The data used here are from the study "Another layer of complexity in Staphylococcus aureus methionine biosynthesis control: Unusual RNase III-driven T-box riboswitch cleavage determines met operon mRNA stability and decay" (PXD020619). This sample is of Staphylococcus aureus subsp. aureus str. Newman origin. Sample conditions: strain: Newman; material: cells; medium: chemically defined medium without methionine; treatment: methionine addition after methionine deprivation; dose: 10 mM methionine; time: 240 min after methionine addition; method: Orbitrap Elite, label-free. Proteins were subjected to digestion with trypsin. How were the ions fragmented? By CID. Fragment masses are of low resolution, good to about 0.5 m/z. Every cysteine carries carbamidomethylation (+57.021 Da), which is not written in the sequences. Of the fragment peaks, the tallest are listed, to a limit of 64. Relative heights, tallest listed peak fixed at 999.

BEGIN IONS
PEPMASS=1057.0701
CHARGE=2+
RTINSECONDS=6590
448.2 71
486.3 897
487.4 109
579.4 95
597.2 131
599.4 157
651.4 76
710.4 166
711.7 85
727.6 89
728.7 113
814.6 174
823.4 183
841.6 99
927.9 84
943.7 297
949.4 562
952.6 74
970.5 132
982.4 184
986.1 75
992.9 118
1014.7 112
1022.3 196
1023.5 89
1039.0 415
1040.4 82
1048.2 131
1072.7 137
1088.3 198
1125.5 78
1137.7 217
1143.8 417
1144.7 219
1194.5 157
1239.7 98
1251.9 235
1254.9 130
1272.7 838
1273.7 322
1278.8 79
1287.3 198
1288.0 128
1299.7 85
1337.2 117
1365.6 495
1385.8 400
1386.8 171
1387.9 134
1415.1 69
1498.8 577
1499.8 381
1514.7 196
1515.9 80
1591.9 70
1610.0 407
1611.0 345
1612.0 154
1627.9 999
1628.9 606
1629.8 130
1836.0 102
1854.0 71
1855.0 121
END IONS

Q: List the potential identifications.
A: ESPTSILIEAEESKIPEIK (prob. 99%)

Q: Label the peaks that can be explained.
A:
486.3: y4
487.4: y4 iso1
597.2: b6-H2O
599.4: y5
710.4: b7-H2O or y6-NH3
727.6: y6
728.7: b7
814.6: y7
823.4: b8-H2O
841.6: b8
943.7: y8
949.4: y17 2+
952.6: b9-H2O
970.5: b9
992.9: y18 2+
1048.2: precursor-H2O 2+
1072.7: y9
1125.5: y10-H2O
1143.8: y10
1144.7: y10 iso1
1272.7: y11
1273.7: y11 iso1
1299.7: b12
1385.8: y12
1498.8: y13
1499.8: y13 iso1
1514.7: b14
1610.0: b15-H2O
1611.0: b15-H2O iso1
1627.9: b15
1628.9: b15 iso1
1836.0: b17-H2O
1854.0: b17

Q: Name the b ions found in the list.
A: b7, b8, b9, b12, b14, b15 and b17.